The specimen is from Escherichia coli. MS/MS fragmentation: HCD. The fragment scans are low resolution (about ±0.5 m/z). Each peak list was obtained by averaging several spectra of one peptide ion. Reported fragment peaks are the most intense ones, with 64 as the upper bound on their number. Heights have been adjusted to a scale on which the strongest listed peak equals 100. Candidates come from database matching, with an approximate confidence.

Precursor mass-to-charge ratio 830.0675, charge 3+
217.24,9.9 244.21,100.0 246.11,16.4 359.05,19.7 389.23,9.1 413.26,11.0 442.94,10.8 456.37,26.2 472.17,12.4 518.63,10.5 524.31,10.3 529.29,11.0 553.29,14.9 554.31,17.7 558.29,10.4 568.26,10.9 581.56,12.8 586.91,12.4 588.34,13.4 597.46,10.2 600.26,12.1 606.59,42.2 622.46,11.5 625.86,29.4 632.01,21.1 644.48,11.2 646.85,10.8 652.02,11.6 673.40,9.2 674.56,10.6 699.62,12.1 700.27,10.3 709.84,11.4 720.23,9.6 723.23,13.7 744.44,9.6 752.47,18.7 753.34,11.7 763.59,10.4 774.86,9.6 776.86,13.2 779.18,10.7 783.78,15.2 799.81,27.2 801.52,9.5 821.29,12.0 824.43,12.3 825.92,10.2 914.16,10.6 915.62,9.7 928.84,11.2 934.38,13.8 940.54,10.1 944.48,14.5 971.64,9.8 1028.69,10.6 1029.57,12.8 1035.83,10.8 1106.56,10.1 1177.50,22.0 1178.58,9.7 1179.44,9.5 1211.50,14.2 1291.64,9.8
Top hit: NMITGAAQM[+15.9949]DGAILVVAATDGPMPQ
Confidence in the match: 90%
Modifications: oxidation on M9; Chemical formula: C104H174N28O36S3; Matched intensity: 25%; Backbone bonds with an ion: 9 of 24
Marked peaks: y2 = 244.21, b2 = 246.11, y4 = 472.17, y5 = 529.29, b6 = 588.34, b16++ = 801.52, b19-H2O++ = 914.16, b9 = 934.38, b20-H2O++ = 971.64, b11 = 1106.56, b12 = 1177.50, b12 isotope = 1178.58